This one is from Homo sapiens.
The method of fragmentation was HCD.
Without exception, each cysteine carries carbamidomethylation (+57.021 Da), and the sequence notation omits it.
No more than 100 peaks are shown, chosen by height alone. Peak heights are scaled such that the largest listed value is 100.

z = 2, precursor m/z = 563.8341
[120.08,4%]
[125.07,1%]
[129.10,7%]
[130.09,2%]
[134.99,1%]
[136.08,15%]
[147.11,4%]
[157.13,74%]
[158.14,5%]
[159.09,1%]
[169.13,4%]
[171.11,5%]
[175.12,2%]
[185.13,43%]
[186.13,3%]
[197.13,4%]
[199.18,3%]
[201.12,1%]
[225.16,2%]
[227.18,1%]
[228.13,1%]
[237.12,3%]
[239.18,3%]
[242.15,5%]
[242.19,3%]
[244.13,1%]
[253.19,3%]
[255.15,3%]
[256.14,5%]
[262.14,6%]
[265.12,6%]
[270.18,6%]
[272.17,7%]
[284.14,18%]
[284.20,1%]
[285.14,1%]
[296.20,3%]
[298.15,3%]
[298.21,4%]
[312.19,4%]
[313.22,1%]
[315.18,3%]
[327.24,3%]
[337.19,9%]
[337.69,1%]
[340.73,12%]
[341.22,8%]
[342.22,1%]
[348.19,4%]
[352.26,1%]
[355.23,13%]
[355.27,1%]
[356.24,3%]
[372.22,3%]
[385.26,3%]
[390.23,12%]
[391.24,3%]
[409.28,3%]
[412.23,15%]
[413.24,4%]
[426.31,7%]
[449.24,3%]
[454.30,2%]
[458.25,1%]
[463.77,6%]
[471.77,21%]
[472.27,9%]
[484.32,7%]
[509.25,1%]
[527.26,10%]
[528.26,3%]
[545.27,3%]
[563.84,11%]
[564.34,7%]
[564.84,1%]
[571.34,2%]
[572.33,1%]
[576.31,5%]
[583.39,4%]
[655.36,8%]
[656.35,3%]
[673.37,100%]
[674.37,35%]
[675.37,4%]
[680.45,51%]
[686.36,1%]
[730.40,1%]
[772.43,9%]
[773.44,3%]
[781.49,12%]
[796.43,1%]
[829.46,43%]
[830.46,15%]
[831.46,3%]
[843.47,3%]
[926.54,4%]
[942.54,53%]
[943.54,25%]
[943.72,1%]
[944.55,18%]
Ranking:
1) AILGVPWKDK [0.99]
Modified residues: none
Molecular formula: C54H87N13O13
Calculated monoisotopic mass: 1125.6546 Da
Explained intensity: 73%
Bonds covered: 8 of 9
From protein: Angiotensinogen (AGT, P01019)
Order taken from the database: A1-I2
Annotated peaks:
mz,ion
129.10,y(1)-H2O
130.09,y(1)-NH3
147.11,y(1)
157.13,a(2)
158.14,a(2) M+1
159.09,imm W
169.13,internal VP-CO
171.11,internal LG
185.13,b(2)
186.13,b(2) M+1
197.13,internal VP
199.18,internal IL-CO
227.18,internal IL
244.13,y(2)-H2O
256.14,internal PW-CO
262.14,y(2)
270.18,internal LGV
284.14,internal PW
284.20,internal ILG
285.14,internal PW M+1
298.21,b(3)
315.18,internal WK
327.24,a(4)
337.19,y(5)^2+
337.69,y(5)^2+ M+1
355.23,b(4)
356.24,b(4) M+1
372.22,y(3)-H2O
390.23,y(3)
412.23,internal PWK
413.24,internal PWK M+1
426.31,a(5)
454.30,b(5)
471.77,y(8)^2+
472.27,y(8)^2+ M+1
527.26,internal PWKD
528.26,internal PWKD M+1
563.84,precursor^2+
564.34,precursor^2+ M+1
564.84,precursor^2+ M+2
576.31,y(4)
655.36,y(5)-H2O
673.37,y(5)
674.37,y(5) M+1
675.37,y(5) M+2
772.43,y(6)
773.44,y(6) M+1
829.46,y(7)
830.46,y(7) M+1
831.46,y(7) M+2
942.54,y(8)
943.54,y(8) M+1